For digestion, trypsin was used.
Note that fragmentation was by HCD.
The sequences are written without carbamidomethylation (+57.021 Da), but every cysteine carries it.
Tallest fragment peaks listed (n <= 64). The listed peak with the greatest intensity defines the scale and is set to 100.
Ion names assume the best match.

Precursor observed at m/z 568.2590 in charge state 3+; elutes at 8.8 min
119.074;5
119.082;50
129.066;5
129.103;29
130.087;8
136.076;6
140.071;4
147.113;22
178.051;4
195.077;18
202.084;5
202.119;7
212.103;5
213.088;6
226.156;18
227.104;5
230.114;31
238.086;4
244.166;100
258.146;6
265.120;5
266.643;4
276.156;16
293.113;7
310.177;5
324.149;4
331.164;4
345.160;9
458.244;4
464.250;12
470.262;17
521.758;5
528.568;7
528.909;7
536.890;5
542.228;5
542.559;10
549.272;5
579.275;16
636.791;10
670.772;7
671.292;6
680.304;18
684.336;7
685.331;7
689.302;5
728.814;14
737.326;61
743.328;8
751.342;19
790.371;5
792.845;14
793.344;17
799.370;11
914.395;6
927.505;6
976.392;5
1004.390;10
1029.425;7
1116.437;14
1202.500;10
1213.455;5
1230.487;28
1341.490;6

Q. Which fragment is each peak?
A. [(147.113, "y1"), (244.166, "y2"), (470.262, "y4"), (464.250, "y8++"), (521.758, "y9++"), (579.275, "y10++"), (636.791, "y11++"), (680.304, "y12++"), (737.326, "y13++"), (230.114, "b2"), (129.103, "y1-H2O"), (130.087, "y1-NH3"), (226.156, "y2-H2O"), (671.292, "y12-H2O++"), (728.814, "y13-NH3++"), (792.845, "y14-NH3++"), (212.103, "b2-H2O"), (213.088, "b2-NH3"), (202.119, "a2"), (202.084, "internal NS"), (227.104, "internal EP"), (793.344, "y14-NH3++ iso1")]

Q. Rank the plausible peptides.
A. {"TQNSDDDATREPEPK": "99%"}

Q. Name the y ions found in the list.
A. y1, y2, y4, y8, y9, y10, y11, y12 and y13.